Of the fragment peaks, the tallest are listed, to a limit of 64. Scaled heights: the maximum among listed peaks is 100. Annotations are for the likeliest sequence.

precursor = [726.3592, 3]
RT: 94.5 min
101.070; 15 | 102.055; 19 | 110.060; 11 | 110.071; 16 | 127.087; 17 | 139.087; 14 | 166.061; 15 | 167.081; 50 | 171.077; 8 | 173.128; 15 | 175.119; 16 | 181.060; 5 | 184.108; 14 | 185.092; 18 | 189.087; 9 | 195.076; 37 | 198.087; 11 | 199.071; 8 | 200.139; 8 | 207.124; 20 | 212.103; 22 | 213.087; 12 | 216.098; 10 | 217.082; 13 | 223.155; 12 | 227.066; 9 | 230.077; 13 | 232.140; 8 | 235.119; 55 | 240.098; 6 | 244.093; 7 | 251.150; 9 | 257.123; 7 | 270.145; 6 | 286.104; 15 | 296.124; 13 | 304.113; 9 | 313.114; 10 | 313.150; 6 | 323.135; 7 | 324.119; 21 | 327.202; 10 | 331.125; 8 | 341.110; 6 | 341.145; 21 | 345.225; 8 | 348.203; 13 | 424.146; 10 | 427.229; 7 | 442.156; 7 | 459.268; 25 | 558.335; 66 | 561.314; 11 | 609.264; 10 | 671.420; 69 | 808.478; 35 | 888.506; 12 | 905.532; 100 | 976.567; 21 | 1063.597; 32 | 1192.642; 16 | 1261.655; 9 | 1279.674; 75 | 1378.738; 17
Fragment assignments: 175.119 y1 +R; 232.140 y2 +G; 345.225 y3 +I; 459.268 y4 +N; 558.335 y5 +V; 671.420 y6 +I; 808.478 y7 +H; 905.532 y8 +P; 976.567 y9 +A; 1063.597 y10 +S; 1192.642 y11 +E; 1279.674 y12 +S; 1378.738 y13 +V; 212.103 b2 +(+26)-QG; 341.145 b3 +E; 888.506 y8-NH3; 1261.655 y12-H2O; 195.076 b2-NH3; 323.135 b3-H2O; 324.119 b3-NH3; 127.087 a1; 184.108 a2; 313.150 a3; 189.087 int SE-CO; 198.087 int NT-H2O; 199.071 int SE-H2O; 207.124 int PH-CO; 216.098 int NT; 217.082 int SE; 223.155 int HI-CO; 230.077 int DN; 235.119 int PH; 244.093 int QD; 251.150 int HI; 286.104 int SES-H2O; 304.113 int SES; 313.114 int DNT-H2O; 327.202 int IVN; 331.125 int DNT; 348.203 int PHI; 561.314 int PHIVN; 101.070 imm Q; 102.055 imm E; 110.071 imm H
Top hit: (+26)-QGEQDNTVSESAPHIVNIGR
How sure: likely
Precursor neutral mass: 2176.056 Da

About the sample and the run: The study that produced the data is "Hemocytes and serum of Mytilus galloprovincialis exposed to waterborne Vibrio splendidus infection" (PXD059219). Derived from Mytilus galloprovincialis. Hemolymph pools centrifuged into hemocytes and serum; urea/thiourea/CHAPS lysis, acetone precipitation, TCEP/IAA, trypsin digestion; TMT-10plex labelling (5 control, 5 infected), high-pH reversed-phase fractionation into 8 fractions; nanoLC-MS/MS on LTQ-Orbitrap Elite. Conditions of this sample: run type: fraction series; material: hemocytes; tmt mix: 5 control and 5 Vibrio splendidus infected pools; fraction: high pH fraction 1. The proteins had been digested by trypsin. Analysis was carried out on LTQ Orbitrap Elite.